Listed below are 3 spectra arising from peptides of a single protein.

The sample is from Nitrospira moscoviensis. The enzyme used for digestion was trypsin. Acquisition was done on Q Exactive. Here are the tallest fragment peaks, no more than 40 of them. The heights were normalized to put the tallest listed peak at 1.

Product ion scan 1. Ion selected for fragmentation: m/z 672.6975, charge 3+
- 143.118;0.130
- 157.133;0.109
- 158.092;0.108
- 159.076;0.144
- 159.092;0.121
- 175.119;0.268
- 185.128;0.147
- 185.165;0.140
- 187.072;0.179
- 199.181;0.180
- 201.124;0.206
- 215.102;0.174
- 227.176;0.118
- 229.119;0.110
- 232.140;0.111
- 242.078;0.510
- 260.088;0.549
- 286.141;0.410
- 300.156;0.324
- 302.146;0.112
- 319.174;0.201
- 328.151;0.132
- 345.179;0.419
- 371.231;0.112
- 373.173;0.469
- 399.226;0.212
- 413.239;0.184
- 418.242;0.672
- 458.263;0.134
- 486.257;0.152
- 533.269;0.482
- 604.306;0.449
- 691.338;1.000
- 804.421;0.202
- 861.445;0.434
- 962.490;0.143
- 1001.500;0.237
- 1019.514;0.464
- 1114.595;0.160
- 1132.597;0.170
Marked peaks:
157.133  int AL-CO
158.092  y1-NH3
159.076  int GT
175.119  y1
185.128  int AL
187.072  int DA
199.181  int LI-CO
201.124  int LS
215.102  int VD
227.176  int LI
229.119  int DL
232.140  y2
242.078  b3-H2O
260.088  b3
286.141  int VDA
300.156  int DAL
302.146  y3-NH3
319.174  y3
345.179  a4
373.173  b4
399.226  int IVDA
413.239  int DALL
418.242  y4
458.263  a5
486.257  b5
533.269  y5
604.306  y6
691.338  y7
804.421  y8
861.445  y9
962.490  y10
1001.500  y11-H2O
1019.514  y11
1114.595  y12-H2O
1132.597  y12
Ranked matches: {"GSDLIVDALLGTGLSADVSGR": "90%"}

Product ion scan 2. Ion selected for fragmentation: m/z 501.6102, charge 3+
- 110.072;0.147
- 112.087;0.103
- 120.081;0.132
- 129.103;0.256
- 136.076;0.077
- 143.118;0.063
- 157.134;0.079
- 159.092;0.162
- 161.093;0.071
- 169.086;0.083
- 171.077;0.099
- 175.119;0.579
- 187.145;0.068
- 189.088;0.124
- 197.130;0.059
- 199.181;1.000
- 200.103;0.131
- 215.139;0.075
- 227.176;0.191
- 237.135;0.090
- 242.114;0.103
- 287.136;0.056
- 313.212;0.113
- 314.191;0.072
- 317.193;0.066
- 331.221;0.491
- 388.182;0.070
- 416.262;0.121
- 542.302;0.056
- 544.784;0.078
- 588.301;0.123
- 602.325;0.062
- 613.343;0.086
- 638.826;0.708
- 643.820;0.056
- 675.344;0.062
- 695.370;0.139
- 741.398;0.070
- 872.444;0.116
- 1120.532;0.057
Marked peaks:
112.087  R-NH3 immonium
161.093  int TS-CO
171.077  int TS-H2O
175.119  y1
187.145  int IT-CO
189.088  int TS
197.130  int IT-H2O
199.181  a2
200.103  int AQ
215.139  int IT
227.176  b2
287.136  int SAQ
313.212  y2-H2O
314.191  y2-NH3
331.221  y2
388.182  int TSAQ
542.302  y4-NH3
544.784  y9²⁺
588.301  y10²⁺
613.343  y5-NH3
638.826  y11²⁺
695.370  y12²⁺
741.398  y6-NH3
872.444  y7-NH3
Ranked matches: {"IITSAQMQALDRR": "99%"}

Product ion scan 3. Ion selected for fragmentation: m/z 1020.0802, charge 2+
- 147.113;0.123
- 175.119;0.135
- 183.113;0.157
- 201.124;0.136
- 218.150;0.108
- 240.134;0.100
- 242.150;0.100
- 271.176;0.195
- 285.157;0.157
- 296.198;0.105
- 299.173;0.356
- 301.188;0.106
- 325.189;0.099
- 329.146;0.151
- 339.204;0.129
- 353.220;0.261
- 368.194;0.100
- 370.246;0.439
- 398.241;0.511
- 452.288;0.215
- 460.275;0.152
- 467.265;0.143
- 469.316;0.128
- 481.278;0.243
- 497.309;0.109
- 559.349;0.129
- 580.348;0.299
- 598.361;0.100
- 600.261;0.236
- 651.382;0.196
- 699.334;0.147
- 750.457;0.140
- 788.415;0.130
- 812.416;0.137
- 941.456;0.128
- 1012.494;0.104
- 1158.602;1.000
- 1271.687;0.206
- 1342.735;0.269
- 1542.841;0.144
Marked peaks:
147.113  y1
201.124  y2-NH3
218.150  y2
242.150  int AGL
285.157  b4
299.173  int GAGL
329.146  int VND
370.246  a5
398.241  b5
460.275  y4
469.316  a6
497.309  b6
559.349  y5
580.348  b7-H2O
598.361  b7
600.261  int PSSVND
750.457  b9-H2O
788.415  y7
1158.602  y11
1271.687  y12
1342.735  y13
1542.841  y15
Ranked matches: {"VGAGLVTVAIPSSVNDVLEAK": "99%"}

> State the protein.
Bifunctional NAD(P)H-hydrate repair enzyme (nnr, A0A0K2GIS6).

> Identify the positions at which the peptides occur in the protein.
IITSAQMQALDRR (4-16), GSDLIVDALLGTGLSADVSGR (125-145), VGAGLVTVAIPSSVNDVLEAK (277-297).

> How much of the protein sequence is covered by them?
Sequence coverage is 11% (55 of 518 residues).